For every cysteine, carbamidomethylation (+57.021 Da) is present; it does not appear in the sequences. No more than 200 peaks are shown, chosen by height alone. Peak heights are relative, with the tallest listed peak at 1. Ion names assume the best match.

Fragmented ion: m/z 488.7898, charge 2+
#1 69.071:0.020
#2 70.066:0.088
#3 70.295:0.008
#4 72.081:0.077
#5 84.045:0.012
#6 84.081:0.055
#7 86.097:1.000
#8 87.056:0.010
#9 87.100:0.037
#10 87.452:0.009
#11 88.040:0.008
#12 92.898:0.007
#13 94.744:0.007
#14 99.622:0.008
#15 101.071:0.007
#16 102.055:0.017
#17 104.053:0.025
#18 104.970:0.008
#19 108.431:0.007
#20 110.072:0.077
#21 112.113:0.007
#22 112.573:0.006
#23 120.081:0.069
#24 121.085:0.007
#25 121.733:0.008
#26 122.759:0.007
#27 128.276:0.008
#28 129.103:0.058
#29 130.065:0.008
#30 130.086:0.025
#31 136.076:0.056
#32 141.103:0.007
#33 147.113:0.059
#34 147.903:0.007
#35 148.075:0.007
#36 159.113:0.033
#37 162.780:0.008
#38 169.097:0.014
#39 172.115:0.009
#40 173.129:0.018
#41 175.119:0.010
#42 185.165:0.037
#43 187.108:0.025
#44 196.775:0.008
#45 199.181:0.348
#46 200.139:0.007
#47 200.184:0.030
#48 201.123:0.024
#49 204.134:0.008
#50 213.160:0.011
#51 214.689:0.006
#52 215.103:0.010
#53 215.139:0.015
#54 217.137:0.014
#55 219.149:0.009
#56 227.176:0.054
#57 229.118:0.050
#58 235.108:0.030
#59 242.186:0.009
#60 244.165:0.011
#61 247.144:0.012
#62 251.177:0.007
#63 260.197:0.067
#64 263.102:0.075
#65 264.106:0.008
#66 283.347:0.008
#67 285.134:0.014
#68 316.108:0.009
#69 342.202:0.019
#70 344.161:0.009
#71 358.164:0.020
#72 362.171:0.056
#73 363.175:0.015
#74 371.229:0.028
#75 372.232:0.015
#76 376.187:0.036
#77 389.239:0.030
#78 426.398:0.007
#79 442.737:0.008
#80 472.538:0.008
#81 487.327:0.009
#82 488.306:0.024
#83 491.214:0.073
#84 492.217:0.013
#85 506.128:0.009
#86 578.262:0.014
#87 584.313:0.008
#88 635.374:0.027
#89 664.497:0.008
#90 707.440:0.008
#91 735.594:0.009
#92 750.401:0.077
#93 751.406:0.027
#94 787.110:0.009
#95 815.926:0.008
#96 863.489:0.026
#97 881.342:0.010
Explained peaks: 147.113 -> y(1), 260.197 -> y(2), 389.239 -> y(3), 635.374 -> y(5), 750.401 -> y(6), 863.489 -> y(7), 227.176 -> b(2), 342.202 -> b(3), 129.103 -> y(1)-H2O, 130.086 -> y(1)-NH3, 242.186 -> y(2)-H2O, 371.229 -> y(3)-H2O, 199.181 -> a(2), 201.123 -> internal ID-CO, 219.149 -> internal FV-CO, 229.118 -> internal ID, 235.108 -> internal DF-CO, 247.144 -> internal FV, 263.102 -> internal DF, 362.171 -> internal DFV, 376.187 -> internal IDF, 491.214 -> internal DFVE, 72.081 -> immonium V, 84.045 -> immonium E-H2O, 84.081 -> immonium K-NH3, 86.097 -> immonium L/I, 88.040 -> immonium D, 102.055 -> immonium E, 120.081 -> immonium F, 87.100 -> immonium L/I M+1, 121.085 -> immonium F M+1, 200.184 -> a(2) M+1, 264.106 -> internal DF M+1, 363.175 -> internal DFV M+1, 372.232 -> y(3)-H2O M+1, 492.217 -> internal DFVE M+1, 751.406 -> y(6) M+1
Rank 1: IIDFVEIK
Assignment confidence: 98%
Other possibilities: -
PTMs: none; Formula: C47H77N9O13; Intensity explained: 75%; Backbone bonds with an ion: 6 of 7; Observed mass: 975.565 Da; Residues the ladder does not order: F4-V5

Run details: Taxon: Dicentrarchus labrax. Sample conditions: material: liver; time: 85 days of feeding. Cleavage enzyme: trypsin. For these measurements the instrument was Q Exactive.